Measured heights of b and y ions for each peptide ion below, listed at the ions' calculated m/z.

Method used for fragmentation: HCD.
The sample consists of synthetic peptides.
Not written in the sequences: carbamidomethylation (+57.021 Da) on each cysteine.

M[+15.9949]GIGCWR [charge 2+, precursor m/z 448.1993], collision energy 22
175.119[60] <y1>
205.064[190] <b2>
318.148[360] <b3>
346.171[30] <y5^2>
361.198[60] <y2>
375.170[20] <b4>
521.229[80] <y3>
578.250[999] <y4>
691.334[160] <y5>
748.356[180] <y6>

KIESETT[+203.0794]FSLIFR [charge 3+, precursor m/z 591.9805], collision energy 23
175.119[70] <y1>
242.186[100] <b2>
274.681[20] <y4^2>
318.197[80] <y5^2>
322.187[320] <y2>
371.229[90] <b3>
391.732[250] <y6^2>
435.271[769] <y3>
458.261[20] <b4>
548.355[480] <y4>
587.304[120] <b5>
635.388[999] <y5>
670.335[40] <b10^2>
688.351[180] <b6>
782.456[569] <y6>
992.478[140] <b7>
1339.663[30] <b10>

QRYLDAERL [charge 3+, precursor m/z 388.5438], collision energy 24
132.102[200] <y1>
143.087[20] <b2^2>
224.619[90] <b3^2>
244.645[90] <y4^2>
281.161[20] <b4^2>
285.167[140] <b2>
288.203[140] <y2>
302.158[50] <y5^2>
338.674[90] <b5^2>
417.246[450] <y3>
448.230[500] <b3>
488.283[889] <y4>
518.283[120] <y8^2>
561.314[170] <b4>
603.310[999] <y5>
676.341[180] <b5>

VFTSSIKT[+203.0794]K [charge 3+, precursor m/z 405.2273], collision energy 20
147.113[10] <y1>
247.144[519] <b2>
348.192[60] <b3>
433.745[30] <y6^2>
484.269[999] <y7^2>
557.803[909] <y8^2>
579.335[10] <y3>
866.483[10] <y6>

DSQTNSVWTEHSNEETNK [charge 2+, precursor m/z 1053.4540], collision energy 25
261.156[193] <y2>
331.125[88] <b3>
362.203[298] <y3>
432.173[175] <b4>
491.246[298] <y4>
546.215[88] <b5>
620.289[105] <y5>
633.247[228] <b6>
732.316[245] <b7>
734.332[158] <y6>
780.850[105] <y13^2>
821.364[350] <y7>
837.871[228] <y14^2>
888.395[508] <y15^2>
918.395[140] <b8>
952.424[210] <y16^2>
958.422[543] <y8>
980.401[53] <b17^2>
995.940[999] <y17^2>
1087.465[315] <y9>
1148.485[70] <b10>
1188.513[543] <y10>
1285.544[88] <b11>
1374.592[614] <y11>

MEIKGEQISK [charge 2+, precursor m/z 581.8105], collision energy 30
147.113[350] <y1>
234.145[829] <y2>
261.090[80] <b2>
347.229[190] <y3>
374.174[50] <b3>
408.700[40] <b7^2>
475.287[220] <y4>
502.269[220] <b4>
508.758[50] <b9^2>
559.291[50] <b5>
604.330[80] <y5>
661.352[999] <y6>
688.333[220] <b6>
816.392[420] <b7>
929.476[330] <b8>
1016.508[230] <b9>
1031.573[30] <y9>

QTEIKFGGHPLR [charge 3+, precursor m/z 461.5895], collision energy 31
175.119[190] <y1>
193.132[110] <y3^2>
230.114[30] <b2>
261.661[80] <y4^2>
288.203[50] <y2>
290.172[30] <y5^2>
318.682[130] <y6^2>
385.256[999] <y3>
392.217[260] <y7^2>
456.264[809] <y8^2>
512.806[100] <y9^2>
522.315[40] <y4>
577.327[80] <y10^2>
579.336[60] <y5>
627.851[70] <y11^2>
636.358[290] <y6>
783.426[310] <y7>
911.521[50] <y8>

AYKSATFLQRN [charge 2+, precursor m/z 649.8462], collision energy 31
235.108[50] <b2>
289.162[70] <y2>
363.203[80] <b3>
417.220[60] <y3>
450.235[150] <b4>
521.272[100] <b5>
530.305[110] <y4>
532.796[629] <y9^2>
583.819[80] <b10^2>
614.328[190] <y10^2>
622.320[50] <b6>
677.373[150] <y5>
778.421[300] <y6>
849.458[320] <y7>
936.490[999] <y8>
1064.585[210] <y9>